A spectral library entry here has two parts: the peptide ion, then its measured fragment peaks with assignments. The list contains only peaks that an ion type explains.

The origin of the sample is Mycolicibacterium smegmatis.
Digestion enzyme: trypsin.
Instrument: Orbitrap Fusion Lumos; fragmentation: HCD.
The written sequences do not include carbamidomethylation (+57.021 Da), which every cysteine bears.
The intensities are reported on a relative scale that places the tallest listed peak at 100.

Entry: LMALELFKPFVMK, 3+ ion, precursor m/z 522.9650
147.112 | 19.9% "y1"
157.133 | 33.1% "int. AL-CO"
185.128 | 33.5% "int. AL"
203.084 | 17.4% "int. MA"
217.136 | 91.3% "a2"
243.133 | 14.4% "int. LE"
245.130 | 23.9% "b2"
278.152 | 27.1% "y2"
314.170 | 32.8% "int. ALE"
316.168 | 17.8% "b3"
344.196 | 12.0% "int. PFV"
356.217 | 7.1% "int. LEL"
377.220 | 5.6% "y3"
427.253 | 14.8% "int. ALEL"
445.210 | 8.8% "int. MALE"
472.290 | 7.9% "int. KPFV"
475.235 | 3.9% "int. PFVM"
505.296 | 15.4% "y8++"
560.812 | 18.3% "y9-H2O++"
569.818 | 23.4% "y9++"
621.340 | 55.2% "y5"
626.359 | 31.3% "y10++"
661.878 | 100.0% "y11++"
727.397 | 37.7% "y12++"
727.899 | 43.9% "y12++ isotope"
749.434 | 26.5% "y6"
896.502 | 50.8% "y7"
946.534 | 4.0% "b8"
1009.585 | 30.1% "y8"
1120.619 | 3.6% "y9-H2O"
1138.626 | 26.8% "y9"
1251.702 | 2.3% "y10"
Match probability: 99%

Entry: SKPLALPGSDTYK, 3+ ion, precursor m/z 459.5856
129.102 | 19.4% "y1-H2O"
130.086 | 7.4% "y1-NH3"
136.075 | 6.4% "immonium Y"
147.112 | 12.4% "y1"
155.081 | 6.8% "int. PG"
183.148 | 13.5% "int. PL-CO"
211.143 | 17.5% "int. PL"
282.180 | 48.8% "int. PLA"
310.175 | 11.9% "y2"
357.139 | 19.2% "int. PGSD"
384.181 | 100.0% "y7++"
395.264 | 16.7% "int. PLAL"
411.222 | 14.6% "y3"
480.280 | 26.2% "b5-NH3"
497.306 | 43.4% "b5"
526.248 | 3.8% "y4"
592.380 | 3.8% "b6-H2O"
593.364 | 4.6% "b6-NH3"
610.390 | 10.8% "b6"
613.280 | 13.2% "y5"
621.250 | 5.1% "int. PGSDTY"
670.301 | 54.7% "y6"
749.342 | 7.5% "y7-H2O"
767.354 | 87.8% "y7"
Match probability: 99%

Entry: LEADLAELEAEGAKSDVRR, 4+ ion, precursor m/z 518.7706
175.118 | 14.1% "y1"
185.127 | 6.0% "int. LA"
187.070 | 7.4% "int. AD"
201.086 | 12.1% "int. EA"
215.138 | 63.7% "a2"
215.647 | 35.7% "y3++"
243.133 | 42.5% "b2"
300.154 | 24.3% "int. ADL"
314.170 | 9.5% "b3"
316.113 | 7.5% "int. EAD"
371.191 | 8.3% "int. ADLA"
411.185 | 9.4% "b4-H2O"
429.197 | 11.9% "b4"
430.287 | 12.1% "y3"
444.752 | 27.4% "y8++"
509.273 | 21.6% "y9++"
544.792 | 65.0% "y10++"
609.313 | 75.2% "y11++"
665.855 | 87.2% "y12++"
721.370 | 22.8% "y13-H2O++"
730.376 | 86.6% "y13++"
765.894 | 100.0% "y14++"
822.436 | 14.3% "y15++"
822.938 | 19.2% "y15++ isotope"
879.948 | 20.7% "y16++"
Match probability: 99%

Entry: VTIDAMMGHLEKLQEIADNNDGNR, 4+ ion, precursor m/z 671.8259
173.127 | 100.0% "a2"
175.118 | 26.3% "y1"
201.122 | 62.1% "b2"
346.181 | 49.5% "y3"
689.290 | 71.2% "y6"
752.688 | 30.3% "y20+++"
791.023 | 36.2% "y21+++"
791.361 | 81.7% "y21+++ isotope"
804.317 | 92.4% "y7"
828.721 | 90.5% "y22+++"
862.401 | 43.5% "y23+++"
875.356 | 96.0% "y8"
933.451 | 24.1% "y16++"
961.971 | 39.0% "y17++"
988.442 | 50.7% "y9"
1186.037 | 41.2% "y21++"
Match probability: 99%